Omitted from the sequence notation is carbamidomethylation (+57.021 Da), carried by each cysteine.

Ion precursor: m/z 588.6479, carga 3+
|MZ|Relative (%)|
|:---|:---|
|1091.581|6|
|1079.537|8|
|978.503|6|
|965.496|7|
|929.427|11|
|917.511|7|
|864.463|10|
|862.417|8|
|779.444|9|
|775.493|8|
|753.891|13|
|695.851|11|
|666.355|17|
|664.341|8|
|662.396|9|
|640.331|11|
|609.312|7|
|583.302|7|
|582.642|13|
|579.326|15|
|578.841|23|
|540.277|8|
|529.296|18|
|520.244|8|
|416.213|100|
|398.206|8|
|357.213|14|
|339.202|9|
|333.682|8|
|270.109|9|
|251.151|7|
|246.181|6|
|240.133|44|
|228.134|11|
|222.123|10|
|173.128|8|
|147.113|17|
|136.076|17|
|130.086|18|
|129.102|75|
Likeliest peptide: EKVQSLNGEIHIPGDK
Assignment confidence: confident
PTMs: none
Precursor error: +0.3 ppm
Explained intensity: 72%
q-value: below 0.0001
Source protein: 3-phosphoshikimate 1-carboxyvinyltransferase (aroA, A0ABM5LY41)
Protein's organism: Bacillus atrophaeus
Labelled peaks:
| m/z | ion |
|---|---|
| 129.102 | y1-H2O |
| 130.086 | y1-NH3 |
| 147.113 | y1 |
| 228.134 | internal-VQ |
| 240.133 | b2-H2O |
| 251.151 | internal-IH |
| 270.109 | internal-PGD |
| 333.682 | y6 2+ |
| 339.202 | b3-H2O |
| 357.213 | b3 |
| 398.206 | y4-H2O |
| 416.213 | y4 |
| 529.296 | y5 |
| 540.277 | y10 2+ |
| 582.642 | precursor-H2O 3+ |
| 609.312 | b11-H2O 2+ |
| 640.331 | y12 2+ |
| 666.355 | y6 |
| 695.851 | y13-NH3 2+ |
| 753.891 | y14 2+ |
| 779.444 | y7 |
| 965.496 | y9 |
| 1079.537 | y10 |

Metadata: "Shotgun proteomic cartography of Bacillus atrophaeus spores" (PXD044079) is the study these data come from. Sample organism: Bacillus atrophaeus ATCC 9372. Protease for the digest: trypsin. Spectrometer: Q Exactive HF.